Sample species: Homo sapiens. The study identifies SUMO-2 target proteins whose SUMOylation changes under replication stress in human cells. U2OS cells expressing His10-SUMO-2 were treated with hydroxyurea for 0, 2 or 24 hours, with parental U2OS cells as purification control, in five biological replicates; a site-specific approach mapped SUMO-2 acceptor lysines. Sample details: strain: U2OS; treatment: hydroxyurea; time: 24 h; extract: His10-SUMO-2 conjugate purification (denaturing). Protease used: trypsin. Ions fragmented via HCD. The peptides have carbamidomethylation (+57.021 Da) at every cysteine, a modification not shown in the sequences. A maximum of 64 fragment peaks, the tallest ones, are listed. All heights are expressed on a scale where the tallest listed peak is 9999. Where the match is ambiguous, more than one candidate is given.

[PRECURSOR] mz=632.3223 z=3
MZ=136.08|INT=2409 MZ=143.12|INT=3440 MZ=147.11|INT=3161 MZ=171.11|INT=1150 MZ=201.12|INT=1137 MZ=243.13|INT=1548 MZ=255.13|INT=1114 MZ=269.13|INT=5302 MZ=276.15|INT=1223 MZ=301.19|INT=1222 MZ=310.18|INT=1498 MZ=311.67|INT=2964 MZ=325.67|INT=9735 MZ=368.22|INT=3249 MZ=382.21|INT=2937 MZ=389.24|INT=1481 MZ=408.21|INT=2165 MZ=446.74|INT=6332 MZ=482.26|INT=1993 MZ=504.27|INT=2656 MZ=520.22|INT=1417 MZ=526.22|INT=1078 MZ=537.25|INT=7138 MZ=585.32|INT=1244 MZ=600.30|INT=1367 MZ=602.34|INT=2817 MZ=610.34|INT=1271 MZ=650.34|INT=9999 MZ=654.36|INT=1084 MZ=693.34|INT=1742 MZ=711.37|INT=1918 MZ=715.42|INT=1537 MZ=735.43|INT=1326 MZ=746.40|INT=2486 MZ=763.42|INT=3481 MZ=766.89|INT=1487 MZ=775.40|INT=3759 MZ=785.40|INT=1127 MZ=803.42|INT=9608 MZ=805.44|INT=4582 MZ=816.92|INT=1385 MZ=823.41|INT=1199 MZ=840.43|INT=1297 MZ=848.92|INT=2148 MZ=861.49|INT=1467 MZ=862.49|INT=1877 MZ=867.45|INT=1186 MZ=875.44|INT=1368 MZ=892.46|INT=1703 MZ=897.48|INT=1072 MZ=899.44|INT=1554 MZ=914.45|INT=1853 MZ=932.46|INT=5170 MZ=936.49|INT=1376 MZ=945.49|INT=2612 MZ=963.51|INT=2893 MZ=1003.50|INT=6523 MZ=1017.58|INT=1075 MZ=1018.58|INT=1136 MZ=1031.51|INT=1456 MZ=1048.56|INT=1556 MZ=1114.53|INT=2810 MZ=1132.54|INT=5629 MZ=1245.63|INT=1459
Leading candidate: [+43.0058]-RAHELIEAEGIEDIEK (0.99)
Modifications: carbamylation on the N-terminus
Monoisotopic mass: 1893.9432 Da
Explained intensity: 66%
Bond coverage: 12 of 15
Protein's organism: Homo sapiens
Peaks accounted for:
ion	m/z
GI-CO internal	143.12
y1	147.11
GI internal	171.11
EL internal	243.13
b4^2	269.13
y2	276.15
b5^2	325.67
b6^2	382.21
y3	389.24
b3	408.21
b7^2	446.74
b8^2	482.26
y4	504.27
b4-NH3	520.22
b4	537.25
b5	650.34
a6	735.43
y6	746.40
b6	763.42
y7-H2O	785.40
y7	803.42
b7-NH3	875.44
b7	892.46
y8-H2O	914.45
y8	932.46
b8-H2O	945.49
b8	963.51
y9	1003.50
y10-H2O	1114.53
y10	1132.54
y11	1245.63